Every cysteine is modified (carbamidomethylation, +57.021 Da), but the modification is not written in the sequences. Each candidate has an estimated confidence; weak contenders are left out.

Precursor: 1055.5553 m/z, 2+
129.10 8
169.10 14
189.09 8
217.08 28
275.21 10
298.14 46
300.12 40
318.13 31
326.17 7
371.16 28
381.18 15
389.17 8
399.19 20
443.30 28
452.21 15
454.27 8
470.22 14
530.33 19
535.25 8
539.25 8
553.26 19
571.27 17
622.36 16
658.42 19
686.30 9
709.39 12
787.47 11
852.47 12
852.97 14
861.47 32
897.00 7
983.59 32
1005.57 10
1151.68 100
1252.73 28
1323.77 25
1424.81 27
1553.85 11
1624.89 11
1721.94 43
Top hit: SETAPAETATPAPVEKSPAKK, 99%
Mods: none
Molecular formula: C91H152N24O33
Explained intensity: 90%
Cleavages seen: 15 of 20
Protein match: Histone H1.5 (H1-5, P16401)
Species: Homo sapiens
Observed mass: 2109.096 Da
Annotation:
- y1-H2O, 129.10
- int AP, 169.10
- a2, 189.09
- b2, 217.08
- y2, 275.21
- int PAE, 298.14
- b3-H2O, 300.12
- b3, 318.13
- int PVE, 326.17
- b4-H2O, 371.16
- b4, 389.17
- int ETAP, 399.19
- y4, 443.30
- int PVEK, 454.27
- int PAETA, 470.22
- y5, 530.33
- b6-H2O, 539.25
- int PAETAT, 571.27
- int PAPVEK, 622.36
- y6, 658.42
- b7, 686.30
- y7, 787.47
- y17-H2O^2+, 852.47
- y17-H2O^2+ isotope, 852.97
- y17^2+, 861.47
- y18^2+, 897.00
- y9, 983.59
- y11, 1151.68
- y12, 1252.73
- y13, 1323.77
- y14, 1424.81
- y15, 1553.85
- y16, 1624.89
- y17, 1721.94

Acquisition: The sample was obtained from Homo sapiens. The sample: clinical group: histologically normal; time: fetal; material: heart; extract: basic reversed-phase peptide fractionation; method: basic reversed-phase fractionation, LTQ Orbitrap Elite; fraction: 01. Digestion was done with trypsin. Frag. method: HCD.